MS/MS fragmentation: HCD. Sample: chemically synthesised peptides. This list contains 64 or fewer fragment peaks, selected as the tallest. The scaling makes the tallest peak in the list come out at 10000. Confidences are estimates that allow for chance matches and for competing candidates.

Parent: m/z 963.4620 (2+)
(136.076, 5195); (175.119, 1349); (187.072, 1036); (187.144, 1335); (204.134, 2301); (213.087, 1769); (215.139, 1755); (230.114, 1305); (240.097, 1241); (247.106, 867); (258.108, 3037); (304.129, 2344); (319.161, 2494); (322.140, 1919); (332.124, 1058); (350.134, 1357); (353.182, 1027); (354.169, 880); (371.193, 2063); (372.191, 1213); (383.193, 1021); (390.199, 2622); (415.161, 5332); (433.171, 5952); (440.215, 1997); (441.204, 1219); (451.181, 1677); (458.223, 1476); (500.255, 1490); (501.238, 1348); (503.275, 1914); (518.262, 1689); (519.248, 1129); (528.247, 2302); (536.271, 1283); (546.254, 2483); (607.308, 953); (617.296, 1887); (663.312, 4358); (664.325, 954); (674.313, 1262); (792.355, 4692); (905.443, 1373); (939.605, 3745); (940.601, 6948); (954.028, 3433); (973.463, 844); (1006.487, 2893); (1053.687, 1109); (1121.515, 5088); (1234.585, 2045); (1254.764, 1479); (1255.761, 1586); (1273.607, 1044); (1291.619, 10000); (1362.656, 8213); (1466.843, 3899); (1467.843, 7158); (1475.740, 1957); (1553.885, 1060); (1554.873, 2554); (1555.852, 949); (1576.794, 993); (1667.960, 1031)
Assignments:
- 204.134: y2 +GK
- 319.161: y3 +D
- 390.199: y4 +A
- 663.312: y6 +C[Carbamidomethyl]L
- 792.355: y7 +E
- 905.443: y8 +I
- 1006.487: y9 +T
- 1121.515: y10 +D
- 1291.619: y12 +GL
- 1362.656: y13 +A
- 1475.740: y14 +L
- 1576.794: y15 +T
- 187.072: b2 +EG
- 350.134: b3 +Y
- 451.181: b4 +T
- 372.191: y4-18
- 1273.607: y12-18
- 332.124: b3-18
- 433.171: b4-18
- 546.254: b5-18
- 617.296: b6-18
- 674.313: b7-18
- 322.140: a3
- 187.144: int TL-28
- 215.139: int TL
- 136.076: imm(Y)
Best hit: EGYTLAGLDTIEC[Carbamidomethyl]LADGK
Chance of being right: 99%
Monoisotopic mass: 1924.9088 Da
Intensity explained: 49%
Bonds covered: 13 of 17
Measured neutral mass: 1924.909 Da
Residues the ladder does not order: E1-G2, G7-L8, C13-L14, G17-K18